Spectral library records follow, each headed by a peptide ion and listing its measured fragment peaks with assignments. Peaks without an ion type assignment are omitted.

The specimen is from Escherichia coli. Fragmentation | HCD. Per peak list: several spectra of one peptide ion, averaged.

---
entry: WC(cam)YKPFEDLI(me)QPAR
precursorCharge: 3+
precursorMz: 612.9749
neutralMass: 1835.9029
peakList:
  120.081: 1.00  # immonium F
  136.076: 0.79  # immonium Y
  158.093: 0.19  # y(1)-NH3
  159.092: 0.68  # immonium W
  175.119: 0.84  # y(1)
  326.181: 0.17  # y(3)-NH3
  343.208: 0.45  # y(3)
  347.118: 0.12  # b(2)
  453.260: 0.12  # y(4)-H2O
  454.244: 0.18  # y(4)-NH3
  471.268: 0.39  # y(4)
  598.367: 0.35  # y(5)
  711.456: 0.15  # y(6)
  1199.635: 0.40  # y(10)
Confidence: 0.99